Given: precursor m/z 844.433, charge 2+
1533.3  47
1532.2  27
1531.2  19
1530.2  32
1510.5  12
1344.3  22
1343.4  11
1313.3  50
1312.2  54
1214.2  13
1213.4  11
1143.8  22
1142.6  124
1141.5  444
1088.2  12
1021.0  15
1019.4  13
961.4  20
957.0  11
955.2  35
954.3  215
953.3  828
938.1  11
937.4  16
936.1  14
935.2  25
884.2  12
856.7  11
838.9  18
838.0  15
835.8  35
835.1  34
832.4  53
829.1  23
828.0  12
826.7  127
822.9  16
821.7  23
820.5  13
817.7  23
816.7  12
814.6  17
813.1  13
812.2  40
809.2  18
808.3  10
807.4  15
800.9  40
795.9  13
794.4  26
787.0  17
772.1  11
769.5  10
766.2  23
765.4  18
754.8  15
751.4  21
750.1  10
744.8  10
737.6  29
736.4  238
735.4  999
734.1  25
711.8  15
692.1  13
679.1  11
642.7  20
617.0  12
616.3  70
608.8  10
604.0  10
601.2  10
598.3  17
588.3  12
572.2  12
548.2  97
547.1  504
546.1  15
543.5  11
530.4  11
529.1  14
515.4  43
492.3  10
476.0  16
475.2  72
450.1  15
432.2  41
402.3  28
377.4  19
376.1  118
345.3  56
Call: (+229.16)-DSN(+0.98)GFSDPYVK(+229.16)
Estimated confidence: 0.98
Mods: a TMT 6/10/11-plex tag on the N-terminus, deamidation on N3 and a TMT 6/10/11-plex tag on K11 | Molecular formula: C70[13C]8H116N14[15N]2O25 | Cleavages seen: 7 of 10 | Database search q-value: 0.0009 | Measured neutral mass: 1686.851 Da | Order not shown by the fragments: G4-F5, S6-D7, P8-Y9
Peak identities: 345.3 (b1+); 376.1 (y1+); 432.2 (b2+); 475.2 (y2+); 476.0 (y2+ isotope); 547.1 (b3+); 548.2 (b3+ isotope); 734.1 (b5-NH3+); 735.4 (y4+); 736.4 (y4+ isotope); 751.4 (b5+); 832.4 (y5-H2O+); 935.2 (b7-H2O+); 936.1 (b7-H2O+ isotope); 953.3 (b7+); 954.3 (b7+ isotope); 1141.5 (y8+); 1142.6 (y8+ isotope)

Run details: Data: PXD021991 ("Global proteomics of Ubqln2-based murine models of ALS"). Species in the dataset: Homo sapiens and Mus musculus. Sample conditions: material: hippocampus; tmt channels: Ubqln2 knockout and wild type littermates mixed; method: TMT10-plex SPS-MS3, Orbitrap Fusion; fraction: 9. Enzyme: trypsin. The spectra were recorded with CID fragmentation. Expect fragment mass errors of up to 0.5 m/z.